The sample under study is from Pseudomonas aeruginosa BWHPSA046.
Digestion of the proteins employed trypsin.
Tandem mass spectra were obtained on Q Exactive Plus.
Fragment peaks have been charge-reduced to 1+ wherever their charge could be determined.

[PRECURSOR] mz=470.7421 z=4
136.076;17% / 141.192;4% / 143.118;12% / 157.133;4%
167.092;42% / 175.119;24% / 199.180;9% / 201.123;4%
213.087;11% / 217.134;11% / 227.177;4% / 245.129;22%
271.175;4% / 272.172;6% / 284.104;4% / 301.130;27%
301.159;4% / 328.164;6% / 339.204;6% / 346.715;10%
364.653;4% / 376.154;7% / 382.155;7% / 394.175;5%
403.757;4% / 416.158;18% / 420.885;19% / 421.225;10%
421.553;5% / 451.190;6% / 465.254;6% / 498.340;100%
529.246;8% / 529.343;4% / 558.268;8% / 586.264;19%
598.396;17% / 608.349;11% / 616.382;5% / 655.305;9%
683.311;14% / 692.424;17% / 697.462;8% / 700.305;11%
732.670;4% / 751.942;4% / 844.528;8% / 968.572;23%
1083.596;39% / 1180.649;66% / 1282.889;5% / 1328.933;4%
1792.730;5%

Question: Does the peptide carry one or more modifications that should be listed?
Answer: Yes. On the peptide: carbamidomethylation on H11.

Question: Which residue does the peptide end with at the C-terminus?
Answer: R = arginine.

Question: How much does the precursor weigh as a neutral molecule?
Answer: The calculation (m/z − 1.00728) × 4 returns 1878.939 Da.

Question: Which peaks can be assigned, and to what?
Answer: Y immonium = 136.076 | y1 = 175.119 | int(LL-CO) = 199.180 | int(PD) = 213.087 | int(LL) = 227.177 | y2-NH3 = 271.175 | b2 = 301.130 | y5^2 = 346.715 | int(PDY) = 376.154 | b3 = 416.158 | y4 = 498.340 | b4 = 529.246 | a5 = 558.268 | b5 = 586.264 | y5 = 692.424 | b6 = 700.305 | y7 = 968.572 | y8 = 1083.596 | y9 = 1180.649

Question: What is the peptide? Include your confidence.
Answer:
  YHDLGNPDYLH(+57.02)PLLR [0.90]

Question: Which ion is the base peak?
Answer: m/z: 498.340 | Ion: y4 | Description: the last 4 residues (PLLR), charge 1+

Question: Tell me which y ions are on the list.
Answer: y1, y4, y5, y7, y8 and y9.

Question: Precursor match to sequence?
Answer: The calculated value is m/z 470.7417, and the resulting error is +0.9 ppm.